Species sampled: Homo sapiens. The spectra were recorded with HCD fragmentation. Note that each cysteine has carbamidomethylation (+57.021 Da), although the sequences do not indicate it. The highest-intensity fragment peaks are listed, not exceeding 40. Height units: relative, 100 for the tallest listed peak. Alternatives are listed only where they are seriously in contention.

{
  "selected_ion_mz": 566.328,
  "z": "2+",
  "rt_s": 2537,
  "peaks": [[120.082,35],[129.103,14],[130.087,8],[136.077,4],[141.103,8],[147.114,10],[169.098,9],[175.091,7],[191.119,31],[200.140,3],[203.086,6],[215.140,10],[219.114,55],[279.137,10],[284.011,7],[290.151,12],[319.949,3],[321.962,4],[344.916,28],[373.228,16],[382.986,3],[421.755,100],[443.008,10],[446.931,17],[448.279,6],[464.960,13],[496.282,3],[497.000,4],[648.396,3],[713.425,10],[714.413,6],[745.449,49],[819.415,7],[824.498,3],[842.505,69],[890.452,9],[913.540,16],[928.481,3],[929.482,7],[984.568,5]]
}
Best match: FAAPPTVTISK (confidence 0.99)
Intensity explained: 73%
Bond coverage: 6 of 10
Protein's organism: Homo sapiens
Fragment matches: 147.114 [y1], 448.279 [y4], 648.396 [y6], 745.449 [y7], 373.228 [y7++], 842.505 [y8], 421.755 [y8++], 913.540 [y9], 219.114 [b2], 290.151 [b3], 129.103 [y1-H2O], 130.087 [y1-NH3], 824.498 [y8-H2O], 191.119 [a2], 141.103 [AP-CO internal], 169.098 [AP internal], 215.140 [TI internal], 496.282 [PPTVT internal], 120.082 [imm. F]